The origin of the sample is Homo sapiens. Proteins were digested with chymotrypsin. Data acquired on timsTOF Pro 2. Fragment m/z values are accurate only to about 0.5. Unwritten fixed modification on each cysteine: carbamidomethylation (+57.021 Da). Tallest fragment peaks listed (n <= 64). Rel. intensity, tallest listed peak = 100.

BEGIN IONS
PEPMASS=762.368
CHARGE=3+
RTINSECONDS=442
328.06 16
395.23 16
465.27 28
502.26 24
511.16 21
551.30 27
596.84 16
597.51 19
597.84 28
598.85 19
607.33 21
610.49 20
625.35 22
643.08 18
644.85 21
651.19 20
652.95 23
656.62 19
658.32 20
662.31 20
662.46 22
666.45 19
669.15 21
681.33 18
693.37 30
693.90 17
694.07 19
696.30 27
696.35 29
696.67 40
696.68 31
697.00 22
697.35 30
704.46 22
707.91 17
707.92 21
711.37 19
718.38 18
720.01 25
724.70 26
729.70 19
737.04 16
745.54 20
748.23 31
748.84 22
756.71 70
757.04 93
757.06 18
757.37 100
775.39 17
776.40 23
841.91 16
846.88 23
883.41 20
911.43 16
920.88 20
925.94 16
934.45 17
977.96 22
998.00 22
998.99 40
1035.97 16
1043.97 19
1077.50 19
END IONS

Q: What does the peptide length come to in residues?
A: Number of residues: 22.

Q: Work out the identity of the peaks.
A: prec-H2O^3+ = 756.71; y14^2+ or y20^3+ = 696.35; b4 = 465.27; y5-H2O = 502.26; y17^2+ = 846.88; b12^2+ = 625.35; b19^2+ = 998.00; y6 = 607.33; b17^2+ = 883.41; y20^2+ = 1043.97; y7-H2O or b21^3+ = 718.38; b15^2+ = 775.39; b11^2+ = 596.84

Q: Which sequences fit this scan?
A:
  VVHEKADDLGKGGNEESTKTGN - secure

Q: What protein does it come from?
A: Superoxide dismutase [Cu-Zn] (SOD1, P00441), residues 119 to 140.

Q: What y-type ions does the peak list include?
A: y6, y17 and y20.

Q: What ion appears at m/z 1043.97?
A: The peak at m/z 1043.97 belongs to y20^2+, i.e. the last 20 residues (HEKADDLGKGGNEESTKTGN), charge 2+.

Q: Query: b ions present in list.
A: b4, b11, b12, b15, b17 and b19.